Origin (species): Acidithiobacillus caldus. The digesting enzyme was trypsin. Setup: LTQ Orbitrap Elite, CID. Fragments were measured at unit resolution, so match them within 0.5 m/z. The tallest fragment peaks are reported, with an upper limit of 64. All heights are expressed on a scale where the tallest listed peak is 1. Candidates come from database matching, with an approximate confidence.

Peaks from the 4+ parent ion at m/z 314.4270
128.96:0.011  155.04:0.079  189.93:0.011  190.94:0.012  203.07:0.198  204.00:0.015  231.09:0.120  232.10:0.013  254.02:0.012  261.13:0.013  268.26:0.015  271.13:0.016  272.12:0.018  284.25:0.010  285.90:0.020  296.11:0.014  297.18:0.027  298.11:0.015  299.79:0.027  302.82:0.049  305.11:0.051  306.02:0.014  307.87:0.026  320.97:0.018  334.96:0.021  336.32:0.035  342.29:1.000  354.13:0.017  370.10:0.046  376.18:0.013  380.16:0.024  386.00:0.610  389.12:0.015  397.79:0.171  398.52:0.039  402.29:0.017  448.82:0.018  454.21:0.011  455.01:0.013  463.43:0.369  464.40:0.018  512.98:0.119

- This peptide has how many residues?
  Residues: 11.

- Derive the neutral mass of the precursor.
  It comes to 1253.679 Da, via (m/z − 1.00728) × 4.

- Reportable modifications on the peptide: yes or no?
  No modification to report.

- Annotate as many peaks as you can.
  y7^2 = 397.79, y8^2 +M = 463.43, y9^2 +V = 512.98, y9^3 = 342.29, y10^3 +M = 386.00, b2 +VM = 231.09, a2 = 203.07

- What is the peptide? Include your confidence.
  - VMVMSHLGRPK, firm, 99%